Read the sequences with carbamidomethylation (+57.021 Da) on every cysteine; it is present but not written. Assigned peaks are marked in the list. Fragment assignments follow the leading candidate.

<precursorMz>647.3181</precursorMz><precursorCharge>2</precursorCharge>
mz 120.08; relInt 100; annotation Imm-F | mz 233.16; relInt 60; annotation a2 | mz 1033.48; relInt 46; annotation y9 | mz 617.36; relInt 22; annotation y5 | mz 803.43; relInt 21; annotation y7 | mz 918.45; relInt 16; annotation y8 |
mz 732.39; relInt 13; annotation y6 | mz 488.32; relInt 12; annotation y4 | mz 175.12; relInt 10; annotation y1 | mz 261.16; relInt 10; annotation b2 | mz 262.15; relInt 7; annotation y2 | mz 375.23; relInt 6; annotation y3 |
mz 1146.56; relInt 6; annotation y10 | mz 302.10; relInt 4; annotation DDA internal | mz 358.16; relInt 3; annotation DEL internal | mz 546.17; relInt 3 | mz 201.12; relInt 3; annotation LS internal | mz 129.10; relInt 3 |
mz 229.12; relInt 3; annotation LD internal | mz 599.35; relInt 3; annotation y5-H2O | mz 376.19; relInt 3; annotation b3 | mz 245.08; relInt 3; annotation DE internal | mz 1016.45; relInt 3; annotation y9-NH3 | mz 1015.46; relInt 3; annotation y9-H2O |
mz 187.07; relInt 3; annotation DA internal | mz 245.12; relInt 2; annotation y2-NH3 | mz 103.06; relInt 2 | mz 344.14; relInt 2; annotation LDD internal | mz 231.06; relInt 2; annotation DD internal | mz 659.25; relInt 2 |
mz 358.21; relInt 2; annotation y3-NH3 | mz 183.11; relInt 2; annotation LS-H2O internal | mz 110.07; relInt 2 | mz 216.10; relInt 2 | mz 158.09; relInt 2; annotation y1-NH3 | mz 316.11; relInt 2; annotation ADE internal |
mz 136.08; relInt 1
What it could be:
#1 FLDDADELLSR - 0.99
Elemental formula: C56H88N14O21; Protein: Acetyl-CoA carboxylase (NCU08535, Q7SBL5); Protein positions: 1190-1200; Measured neutral mass: 1292.622 Da; Stretches of unproven order: none

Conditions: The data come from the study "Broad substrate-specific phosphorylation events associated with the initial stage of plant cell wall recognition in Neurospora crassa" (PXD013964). The sample was obtained from Neurospora crassa. Conditions of this sample: strain: FGSC 2489; genotype: wild type; medium: Vogel's salts, pre-grown on 2% sucrose; treatment: glucomannodextrins; dose: 2 mM; time: 2 minute. Enzyme used for proteolysis: trypsin. The measurements were made on Q Exactive.